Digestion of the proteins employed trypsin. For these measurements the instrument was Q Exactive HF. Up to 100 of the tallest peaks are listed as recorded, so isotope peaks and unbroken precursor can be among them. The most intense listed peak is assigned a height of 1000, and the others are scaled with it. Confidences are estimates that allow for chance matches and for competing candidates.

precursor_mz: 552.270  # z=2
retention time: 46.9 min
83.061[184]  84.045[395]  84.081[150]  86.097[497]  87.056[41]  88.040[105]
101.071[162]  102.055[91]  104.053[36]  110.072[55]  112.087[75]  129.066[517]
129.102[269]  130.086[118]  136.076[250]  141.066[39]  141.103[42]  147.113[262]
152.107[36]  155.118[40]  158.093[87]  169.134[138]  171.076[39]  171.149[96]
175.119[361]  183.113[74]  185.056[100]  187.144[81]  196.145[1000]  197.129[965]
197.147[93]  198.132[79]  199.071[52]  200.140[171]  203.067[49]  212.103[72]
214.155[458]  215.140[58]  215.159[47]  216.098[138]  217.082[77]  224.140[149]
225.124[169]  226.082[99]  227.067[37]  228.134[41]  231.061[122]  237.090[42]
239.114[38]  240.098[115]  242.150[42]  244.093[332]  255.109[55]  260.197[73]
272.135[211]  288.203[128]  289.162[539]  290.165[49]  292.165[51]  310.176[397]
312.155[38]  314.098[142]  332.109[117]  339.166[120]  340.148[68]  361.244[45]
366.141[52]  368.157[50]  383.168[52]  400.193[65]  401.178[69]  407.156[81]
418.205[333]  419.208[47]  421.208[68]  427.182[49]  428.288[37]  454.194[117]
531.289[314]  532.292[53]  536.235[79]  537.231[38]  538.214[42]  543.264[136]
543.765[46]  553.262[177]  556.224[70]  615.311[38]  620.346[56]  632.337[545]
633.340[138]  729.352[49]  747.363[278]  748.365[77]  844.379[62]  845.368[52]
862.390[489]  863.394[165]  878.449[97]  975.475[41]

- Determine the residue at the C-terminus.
  Arginine, R.

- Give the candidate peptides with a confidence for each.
  QIDDTLENR (0.99)

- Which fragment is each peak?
  y(1)	175.119
y(2)	289.162
y(3)	418.205
y(4)	531.289
y(5)	632.337
y(6)	747.363
y(7)	862.390
y(8)	975.475
b(2)	242.150
y(1)-NH3	158.093
y(2)-NH3	272.135
y(3)-H2O	400.193
y(3)-NH3	401.178
y(5)-NH3	615.311
y(6)-H2O	729.352
y(7)-H2O	844.379
y(7)-NH3	845.368
b(2)-H2O	224.140
b(2)-NH3	225.124
b(3)-H2O	339.166
b(3)-NH3	340.148
b(4)-H2O	454.194
b(5)-NH3	556.224
a(1)	101.071
a(2)	214.155
parent-H2O(2+)	543.264
internal DDT-H2O	314.098
internal DDT	332.109
Imm-E-H2O	84.045
Imm-L/I	86.097
Imm-N	87.056
Imm-D	88.040
Imm-E	102.055
Imm-R-NH3	112.087
a(2) isotope	215.159
y(2) isotope	290.165
y(3) isotope	419.208
y(4) isotope	532.292
parent-H2O(2+) isotope	543.765
y(5) isotope	633.340
y(6) isotope	748.365
y(7) isotope	863.394